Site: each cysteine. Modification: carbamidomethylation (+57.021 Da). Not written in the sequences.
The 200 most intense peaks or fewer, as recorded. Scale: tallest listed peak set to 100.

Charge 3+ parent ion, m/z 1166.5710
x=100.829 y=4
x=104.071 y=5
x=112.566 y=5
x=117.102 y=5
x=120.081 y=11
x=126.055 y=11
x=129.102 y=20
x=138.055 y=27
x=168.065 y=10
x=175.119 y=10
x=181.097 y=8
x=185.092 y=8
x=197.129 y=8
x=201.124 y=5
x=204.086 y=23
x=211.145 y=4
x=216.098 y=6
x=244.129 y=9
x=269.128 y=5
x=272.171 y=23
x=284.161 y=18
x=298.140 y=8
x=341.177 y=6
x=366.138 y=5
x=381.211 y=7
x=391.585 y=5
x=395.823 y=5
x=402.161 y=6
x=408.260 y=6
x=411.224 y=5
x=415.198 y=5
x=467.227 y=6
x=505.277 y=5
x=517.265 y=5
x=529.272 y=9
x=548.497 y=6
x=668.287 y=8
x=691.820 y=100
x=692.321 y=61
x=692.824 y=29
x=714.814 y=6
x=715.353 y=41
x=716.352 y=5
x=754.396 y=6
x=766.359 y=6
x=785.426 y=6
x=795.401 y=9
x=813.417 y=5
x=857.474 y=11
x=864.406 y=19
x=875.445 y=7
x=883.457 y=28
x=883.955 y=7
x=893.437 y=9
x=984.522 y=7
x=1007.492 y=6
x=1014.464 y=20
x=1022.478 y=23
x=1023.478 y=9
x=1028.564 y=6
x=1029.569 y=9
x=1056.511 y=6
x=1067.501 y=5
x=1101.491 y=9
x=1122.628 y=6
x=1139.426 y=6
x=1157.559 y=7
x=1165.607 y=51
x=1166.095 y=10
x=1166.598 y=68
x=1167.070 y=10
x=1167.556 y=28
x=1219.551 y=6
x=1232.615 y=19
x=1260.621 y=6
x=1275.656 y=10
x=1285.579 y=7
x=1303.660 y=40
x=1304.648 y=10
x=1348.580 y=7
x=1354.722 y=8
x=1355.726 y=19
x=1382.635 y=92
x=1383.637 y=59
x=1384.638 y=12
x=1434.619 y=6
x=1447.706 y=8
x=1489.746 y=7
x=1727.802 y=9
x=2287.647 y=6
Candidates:
* APELPSGSGPEPLAPSPVSPTFPPSSPSDWPQER - 90%
Modified residues: none
Monoisotopic mass: 3496.6787 Da
Error: +3.6 ppm
Bond coverage: 14 of 33
Protein match: Tensin-2 (TNS2, Q63HR2)
Taxon: Homo sapiens
Order taken from the database: A1-E3, P5-P10, P12-L13, P15-S19, P20-F22, P24-S25, P27-D29, P31-E33
What each peak is: 120.081 (imm F) | 175.119 (y1) | 185.092 (int(PS)) | 197.129 (int(PV)) | 211.145 (int(LP)) | 284.161 (int(SPV)) | 298.140 (b3) | 381.211 (int(PSPV)) | 411.224 (b4) | 415.198 (y3-17) | 529.272 (y4) | 691.820 (y12^2+) | 692.321 (y12^2+ M+1) | 692.824 (y12^2+ M+2) | 715.353 (y5) | 716.352 (y5 M+1) | 864.406 (y15^2+) | 893.437 (b10) | 1014.464 (y8) | 1022.478 (b11) | 1023.478 (b11 M+1) | 1101.491 (y9) | 1232.615 (b13) | 1275.656 (a14) | 1285.579 (y11) | 1303.660 (b14) | 1382.635 (y12) | 1383.637 (y12 M+1) | 1384.638 (y12 M+2) | 1727.802 (y15)

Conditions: The sample originates from Homo sapiens. Recorded for this sample: material: kidney tissue; method: LC-MS/MS, Q Exactive HF. The enzyme used for digestion was trypsin. Fragmentation by HCD.